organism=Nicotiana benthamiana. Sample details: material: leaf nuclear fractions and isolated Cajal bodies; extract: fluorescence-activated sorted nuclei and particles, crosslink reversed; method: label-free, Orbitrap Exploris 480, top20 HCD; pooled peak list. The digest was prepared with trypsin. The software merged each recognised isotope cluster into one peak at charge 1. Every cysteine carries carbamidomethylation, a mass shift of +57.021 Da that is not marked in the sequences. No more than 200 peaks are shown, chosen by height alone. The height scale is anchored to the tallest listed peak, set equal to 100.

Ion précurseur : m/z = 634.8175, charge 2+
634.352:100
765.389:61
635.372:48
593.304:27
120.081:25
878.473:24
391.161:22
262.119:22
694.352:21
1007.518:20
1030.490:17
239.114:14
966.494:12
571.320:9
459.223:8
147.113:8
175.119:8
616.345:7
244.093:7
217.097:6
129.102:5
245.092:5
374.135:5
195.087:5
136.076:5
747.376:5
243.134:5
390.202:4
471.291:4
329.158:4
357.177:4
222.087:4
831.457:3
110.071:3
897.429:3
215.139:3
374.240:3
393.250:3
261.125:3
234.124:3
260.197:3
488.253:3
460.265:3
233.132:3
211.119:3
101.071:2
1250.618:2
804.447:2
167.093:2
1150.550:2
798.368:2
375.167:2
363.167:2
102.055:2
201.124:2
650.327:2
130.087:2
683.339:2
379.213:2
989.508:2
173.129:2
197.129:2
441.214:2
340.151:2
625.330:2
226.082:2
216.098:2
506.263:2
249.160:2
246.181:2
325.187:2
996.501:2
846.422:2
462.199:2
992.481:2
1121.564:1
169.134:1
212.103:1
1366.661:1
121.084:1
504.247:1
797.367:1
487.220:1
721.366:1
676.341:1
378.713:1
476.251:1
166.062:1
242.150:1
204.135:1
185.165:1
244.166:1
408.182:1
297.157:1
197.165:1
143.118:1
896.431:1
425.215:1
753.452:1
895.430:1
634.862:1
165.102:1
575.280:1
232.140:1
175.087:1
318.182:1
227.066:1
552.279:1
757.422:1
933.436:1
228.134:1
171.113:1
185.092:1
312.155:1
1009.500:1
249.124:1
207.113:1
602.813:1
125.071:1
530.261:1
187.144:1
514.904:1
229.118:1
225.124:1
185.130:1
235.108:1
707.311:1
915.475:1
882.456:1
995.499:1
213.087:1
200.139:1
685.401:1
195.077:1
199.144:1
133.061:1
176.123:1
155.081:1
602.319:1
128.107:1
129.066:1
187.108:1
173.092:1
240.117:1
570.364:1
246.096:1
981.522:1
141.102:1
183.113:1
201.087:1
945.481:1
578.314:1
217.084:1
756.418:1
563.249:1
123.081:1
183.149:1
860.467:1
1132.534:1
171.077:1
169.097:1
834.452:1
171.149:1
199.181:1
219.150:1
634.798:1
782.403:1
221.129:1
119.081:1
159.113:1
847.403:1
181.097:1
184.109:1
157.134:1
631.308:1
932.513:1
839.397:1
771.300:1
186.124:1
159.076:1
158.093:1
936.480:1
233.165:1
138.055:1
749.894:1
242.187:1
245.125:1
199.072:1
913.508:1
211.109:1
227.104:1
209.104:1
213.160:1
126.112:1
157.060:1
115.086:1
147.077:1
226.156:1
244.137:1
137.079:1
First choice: FNEIATPASYR [almost certain, 99%]
Elemental formula: C57H85N15O18 | Mass error: +0.6 ppm | Protein match: Nuclear pore complex protein ELYSa (NbELYSa, W6JJ86) | Precursor neutral mass: 1267.620 Da
Ion assignments: immonium E at 102.055 | immonium F at 120.081 | immonium F isotope at 121.084 | immonium Y at 136.076 | immonium Y isotope at 137.079 | int(PA-CO) at 141.102 | int(AT-H2O) at 155.081 | int(IA-CO) at 157.134 | y1-NH3 at 158.093 | int(AS) at 159.076 | int(PA) at 169.097 | int(AT) at 173.092 | y1 at 175.119 | y1 isotope at 176.123 | int(IA) at 185.130 | int(EI-CO) at 215.139 | int(NE-CO) at 216.098 | int(EI-H2O) at 225.124 | int(NE-H2O) at 226.082 | a2 at 234.124 | int(EI) at 243.134 | int(NE) at 244.093 | int(EI) isotope at 244.137 | b2-NH3 at 245.092 | b2-NH3 isotope at 246.096 | b2 at 262.119 | y5^2 at 297.157 | int(NEI) at 357.177 | a3 at 363.167 | b3-NH3 at 374.135 | b3 at 391.161 | y3 at 425.215 | a4 at 476.251 | b4-NH3 at 487.220 | b4 at 504.247 | y10-H2O^2 at 552.279 | b5 at 575.280 | y5 at 593.304 | y6 at 694.352 | y7-H2O at 747.376 | y7 at 765.389 | y8-H2O at 860.467 | y8 at 878.473 | y9-H2O at 989.508 | y9 at 1007.518 | y10 at 1121.564